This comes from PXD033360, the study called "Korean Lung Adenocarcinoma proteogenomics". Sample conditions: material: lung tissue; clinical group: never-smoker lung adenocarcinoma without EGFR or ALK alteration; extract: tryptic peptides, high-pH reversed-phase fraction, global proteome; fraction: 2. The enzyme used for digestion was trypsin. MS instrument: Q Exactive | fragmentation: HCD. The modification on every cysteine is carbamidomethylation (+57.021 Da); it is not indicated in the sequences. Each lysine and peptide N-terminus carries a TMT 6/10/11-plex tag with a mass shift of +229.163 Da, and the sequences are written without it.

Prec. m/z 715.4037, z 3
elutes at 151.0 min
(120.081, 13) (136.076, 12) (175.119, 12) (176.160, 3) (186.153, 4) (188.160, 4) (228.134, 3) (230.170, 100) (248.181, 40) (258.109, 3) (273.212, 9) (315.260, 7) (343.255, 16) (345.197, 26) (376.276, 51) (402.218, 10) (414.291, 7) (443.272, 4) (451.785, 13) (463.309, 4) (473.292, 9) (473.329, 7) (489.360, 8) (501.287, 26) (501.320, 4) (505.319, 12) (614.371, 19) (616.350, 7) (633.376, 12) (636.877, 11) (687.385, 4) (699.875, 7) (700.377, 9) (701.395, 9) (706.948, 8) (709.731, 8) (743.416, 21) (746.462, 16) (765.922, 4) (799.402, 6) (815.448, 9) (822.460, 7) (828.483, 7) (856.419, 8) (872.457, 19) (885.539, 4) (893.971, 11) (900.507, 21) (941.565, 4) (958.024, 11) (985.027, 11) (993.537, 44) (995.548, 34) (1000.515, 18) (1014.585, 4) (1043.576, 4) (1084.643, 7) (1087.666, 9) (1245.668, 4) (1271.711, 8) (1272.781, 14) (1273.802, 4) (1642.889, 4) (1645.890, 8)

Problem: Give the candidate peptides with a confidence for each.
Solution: DGVLEEQIERLQEK (0.99)

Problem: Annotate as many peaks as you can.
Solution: cleaved tag at 230.17, internal EQ at 258.11, b1 at 345.20, y1 at 376.28, b2 at 402.22, y5-NH3²⁺ at 443.27, y5²⁺ at 451.79, a3 at 473.29, b3 at 501.29, y2 at 505.32, b4 at 614.37, y3-NH3 at 616.35, y3 at 633.38, y8²⁺ at 636.88, b10²⁺ at 699.88, b10²⁺ isotope at 700.38, y9²⁺ at 701.40, parent-NH3³⁺ at 709.73, b5 at 743.42, y4 at 746.46, y10²⁺ at 765.92, y11²⁺ at 822.46, b6 at 872.46, y5-NH3 at 885.54, y13²⁺ at 900.51, b7 at 1000.52, y6-NH3 at 1014.59

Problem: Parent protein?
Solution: Nuclear cap-binding protein subunit 1 (NCBP1, Q09161), residues 685 to 698.

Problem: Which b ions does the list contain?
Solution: b1, b2, b3, b4, b5, b6, b7 and b10.

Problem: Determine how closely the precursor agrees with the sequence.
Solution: The m/z calculates to 715.4036, so the error is +0.1 ppm.